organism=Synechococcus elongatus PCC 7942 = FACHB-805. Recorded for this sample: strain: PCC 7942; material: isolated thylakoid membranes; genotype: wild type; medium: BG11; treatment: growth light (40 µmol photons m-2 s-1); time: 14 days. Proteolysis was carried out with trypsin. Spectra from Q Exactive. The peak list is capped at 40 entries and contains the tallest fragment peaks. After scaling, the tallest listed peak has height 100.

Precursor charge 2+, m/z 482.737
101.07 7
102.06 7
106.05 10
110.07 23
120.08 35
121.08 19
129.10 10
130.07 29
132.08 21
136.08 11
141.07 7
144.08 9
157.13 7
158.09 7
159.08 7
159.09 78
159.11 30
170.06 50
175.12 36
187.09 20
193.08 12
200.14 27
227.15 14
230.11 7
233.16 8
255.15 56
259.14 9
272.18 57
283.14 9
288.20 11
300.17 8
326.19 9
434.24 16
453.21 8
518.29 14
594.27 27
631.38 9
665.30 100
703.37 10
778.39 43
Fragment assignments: {"GT-H2O internal": 141.07, "y(1)-NH3": 158.09, "GT internal": 159.08, "Imm-W": 159.09, "y(1)": 175.12, "y(2)-NH3": 259.14, "a(2)": 272.18, "b(2)": 300.17, "y(4)": 434.24, "y(5)": 594.27, "y(6)": 665.30, "y(7)": 778.39}
Best hit: WLAC[Carbamidomethyl]GTTR - 0.99
Mods: carbamidomethylation on C4
Elemental formula: C41H65N13O12S
Explained intensity: 45%
Neutral mass: 963.459 Da